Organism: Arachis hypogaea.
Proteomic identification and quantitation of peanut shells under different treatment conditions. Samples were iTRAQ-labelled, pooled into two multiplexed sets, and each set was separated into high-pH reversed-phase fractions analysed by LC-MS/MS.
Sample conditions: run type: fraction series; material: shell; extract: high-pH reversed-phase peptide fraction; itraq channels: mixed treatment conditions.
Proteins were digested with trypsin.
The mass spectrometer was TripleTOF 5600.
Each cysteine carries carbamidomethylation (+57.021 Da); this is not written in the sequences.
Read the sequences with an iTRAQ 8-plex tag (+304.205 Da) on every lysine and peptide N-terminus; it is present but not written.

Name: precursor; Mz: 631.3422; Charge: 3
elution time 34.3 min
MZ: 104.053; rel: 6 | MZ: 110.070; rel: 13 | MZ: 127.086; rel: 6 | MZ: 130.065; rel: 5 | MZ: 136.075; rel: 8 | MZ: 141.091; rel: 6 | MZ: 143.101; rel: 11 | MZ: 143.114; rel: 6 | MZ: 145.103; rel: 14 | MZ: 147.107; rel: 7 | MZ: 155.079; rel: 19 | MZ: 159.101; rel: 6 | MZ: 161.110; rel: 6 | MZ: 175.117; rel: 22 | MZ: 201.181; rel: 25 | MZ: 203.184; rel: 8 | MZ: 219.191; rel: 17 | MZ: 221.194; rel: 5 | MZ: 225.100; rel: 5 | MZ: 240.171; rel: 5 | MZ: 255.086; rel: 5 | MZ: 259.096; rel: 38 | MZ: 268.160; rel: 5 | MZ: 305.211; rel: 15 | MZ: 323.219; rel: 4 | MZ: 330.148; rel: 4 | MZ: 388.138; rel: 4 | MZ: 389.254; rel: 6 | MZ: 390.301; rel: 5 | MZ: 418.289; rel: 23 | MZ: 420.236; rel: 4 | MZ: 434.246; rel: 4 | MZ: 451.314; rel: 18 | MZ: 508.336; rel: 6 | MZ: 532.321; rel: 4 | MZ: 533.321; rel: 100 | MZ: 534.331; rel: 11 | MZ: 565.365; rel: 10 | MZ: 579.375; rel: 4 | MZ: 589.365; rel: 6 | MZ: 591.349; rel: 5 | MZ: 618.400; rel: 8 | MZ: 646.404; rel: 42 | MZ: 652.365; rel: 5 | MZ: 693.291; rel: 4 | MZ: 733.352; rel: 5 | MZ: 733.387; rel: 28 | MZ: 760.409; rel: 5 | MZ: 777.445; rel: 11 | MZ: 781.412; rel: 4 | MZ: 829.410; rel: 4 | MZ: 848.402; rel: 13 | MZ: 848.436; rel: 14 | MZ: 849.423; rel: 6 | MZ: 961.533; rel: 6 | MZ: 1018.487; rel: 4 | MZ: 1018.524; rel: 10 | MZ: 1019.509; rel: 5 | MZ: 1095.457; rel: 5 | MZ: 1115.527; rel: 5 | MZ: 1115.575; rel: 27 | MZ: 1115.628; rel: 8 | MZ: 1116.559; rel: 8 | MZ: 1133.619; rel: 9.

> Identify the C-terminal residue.
It is arginine (R).

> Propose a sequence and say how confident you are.
LDIMPGIDTNETIR, very high

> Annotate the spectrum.
104.053: M immonium; 127.086: internal-PG-CO; 155.079: internal-PG; 175.117: y1+; 305.211: intact tag; 389.254: y3+; 390.301: a1+; 418.289: b1+; 533.321: b2+; 646.404: b3+; 733.387: y6+; 777.445: b4+; 848.402: y7+; 1018.524: y9+; 1115.575: y10+

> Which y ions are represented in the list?
y1, y3, y6, y7, y9 and y10.

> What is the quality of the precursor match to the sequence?
Computed m/z 631.3415, giving +1.1 ppm error.

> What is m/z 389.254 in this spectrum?
The ion y3+ accounts for m/z 389.254: the last 3 residues (TIR), charge 1+.